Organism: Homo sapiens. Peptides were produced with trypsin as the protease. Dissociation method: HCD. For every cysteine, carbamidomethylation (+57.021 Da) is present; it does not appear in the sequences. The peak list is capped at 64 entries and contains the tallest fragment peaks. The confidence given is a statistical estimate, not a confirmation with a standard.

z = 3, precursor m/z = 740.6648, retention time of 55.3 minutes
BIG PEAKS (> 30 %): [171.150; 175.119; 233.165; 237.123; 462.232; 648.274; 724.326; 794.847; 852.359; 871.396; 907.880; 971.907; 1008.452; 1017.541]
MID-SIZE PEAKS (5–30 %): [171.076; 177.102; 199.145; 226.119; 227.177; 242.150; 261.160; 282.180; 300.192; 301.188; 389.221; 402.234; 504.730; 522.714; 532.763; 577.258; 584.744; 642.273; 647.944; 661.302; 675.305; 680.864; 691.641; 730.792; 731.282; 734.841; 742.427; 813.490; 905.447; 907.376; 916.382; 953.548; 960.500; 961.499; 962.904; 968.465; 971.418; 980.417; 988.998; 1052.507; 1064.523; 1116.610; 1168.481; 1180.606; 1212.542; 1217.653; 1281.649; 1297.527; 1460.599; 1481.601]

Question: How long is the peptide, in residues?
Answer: 17 residues.

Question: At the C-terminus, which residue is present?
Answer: Arginine [R].

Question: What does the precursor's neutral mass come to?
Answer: From (m/z − 1.00728) × 3 we get 2218.973 Da.

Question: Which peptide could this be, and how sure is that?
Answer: FLQQDKYECHFFN[+0.9840]GTER
Confidence: 99%

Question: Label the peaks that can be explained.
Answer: 175.12 [y1]; 233.17 [a2]; 242.15 [LQ internal]; 261.16 [b2]; 389.22 [b3]; 462.23 [y4]; 504.73 [y8++]; 577.26 [y5]; 584.74 [y9++]; 675.31 [b10++]; 691.64 [y16+++]; 724.33 [y6]; 730.79 [y11++]; 794.85 [y12++]; 852.36 [y13++]; 871.40 [y7]; 905.45 [b7-H2O]; 907.38 [y14-H2O++]; 907.88 [y14-NH3++]; 916.38 [y14++]; 971.42 [y15-H2O++]; 971.91 [y15-NH3++]; 980.42 [y15++]; 1008.45 [y8]; 1052.51 [b8]; 1168.48 [y9]; 1212.54 [b9]; 1297.53 [y10]; 1460.60 [y11]